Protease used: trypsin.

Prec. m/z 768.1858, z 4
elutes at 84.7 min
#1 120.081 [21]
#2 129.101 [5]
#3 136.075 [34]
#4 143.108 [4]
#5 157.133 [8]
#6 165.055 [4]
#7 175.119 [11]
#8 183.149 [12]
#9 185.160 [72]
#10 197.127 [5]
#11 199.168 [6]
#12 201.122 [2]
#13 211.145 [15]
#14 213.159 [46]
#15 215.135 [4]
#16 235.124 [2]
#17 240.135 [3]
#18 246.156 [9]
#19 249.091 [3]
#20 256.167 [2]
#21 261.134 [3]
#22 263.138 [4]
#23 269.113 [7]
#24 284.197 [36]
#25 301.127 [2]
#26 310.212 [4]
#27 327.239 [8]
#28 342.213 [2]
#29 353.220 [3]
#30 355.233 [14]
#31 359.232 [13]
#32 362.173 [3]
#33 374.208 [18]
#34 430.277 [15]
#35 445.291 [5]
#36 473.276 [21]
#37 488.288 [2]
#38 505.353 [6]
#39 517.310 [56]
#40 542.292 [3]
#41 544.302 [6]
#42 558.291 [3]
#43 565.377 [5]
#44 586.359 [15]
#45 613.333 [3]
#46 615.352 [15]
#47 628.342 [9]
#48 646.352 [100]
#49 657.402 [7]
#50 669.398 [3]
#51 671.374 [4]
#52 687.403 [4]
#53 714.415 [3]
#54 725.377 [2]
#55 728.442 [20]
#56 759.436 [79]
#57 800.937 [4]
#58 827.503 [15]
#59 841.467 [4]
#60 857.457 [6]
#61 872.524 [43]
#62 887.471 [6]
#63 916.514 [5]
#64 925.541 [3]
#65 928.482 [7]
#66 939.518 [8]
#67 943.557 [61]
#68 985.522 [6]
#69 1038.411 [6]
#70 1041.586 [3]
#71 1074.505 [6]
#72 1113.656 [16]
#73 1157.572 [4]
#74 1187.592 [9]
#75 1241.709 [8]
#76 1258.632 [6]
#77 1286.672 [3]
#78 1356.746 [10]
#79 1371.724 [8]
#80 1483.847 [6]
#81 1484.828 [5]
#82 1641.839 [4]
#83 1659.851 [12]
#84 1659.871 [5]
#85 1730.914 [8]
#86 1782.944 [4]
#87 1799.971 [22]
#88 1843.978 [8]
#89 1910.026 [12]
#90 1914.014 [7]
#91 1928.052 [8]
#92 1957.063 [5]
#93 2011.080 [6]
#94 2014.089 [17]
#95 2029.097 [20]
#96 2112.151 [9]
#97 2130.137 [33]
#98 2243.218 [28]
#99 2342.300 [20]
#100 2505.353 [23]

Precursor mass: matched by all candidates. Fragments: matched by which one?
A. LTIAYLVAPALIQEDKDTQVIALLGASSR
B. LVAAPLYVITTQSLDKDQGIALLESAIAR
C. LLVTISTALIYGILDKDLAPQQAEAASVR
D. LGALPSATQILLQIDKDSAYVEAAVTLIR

The answer is B, LVAAPLYVITTQSLDKDQGIALLESAIAR. The b and y ion matches total 2 for A, 27 for B, 3 for C and 3 for D.

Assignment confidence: 0.99
Annotated peaks:
ion	m/z
y1	175.119
y2	246.156
y4	430.277
y5	517.310
y6	646.352
y7	759.436
y8	872.524
y9	943.557
y11	1113.656
y12	1241.709
y13	1356.746
y14	1484.828
y17	1799.971
y18	1928.052
y19	2029.097
y20	2130.137
y21	2243.218
y22	2342.300
y23	2505.353
b2	213.159
b3	284.197
b4	355.233
b6	565.377
b7	728.442
b8	827.503
b18	1957.063
b19	2014.089
y3-NH3	342.213
y6-H2O	628.342
y9-H2O	925.541
y17-NH3	1782.944
y18-H2O	1910.026
y19-H2O	2011.080
a4	327.239
int. PL-CO	183.149
int. SL	201.122
int. PL	211.145
int. AAP	240.135
int. AIA	256.167
int. YV	263.138
int. AAPL	353.220
int. PLY	374.208
int. PLYV	473.276
int. PLYVI	586.359
int. PLYVIT	687.403
imm. Y	136.075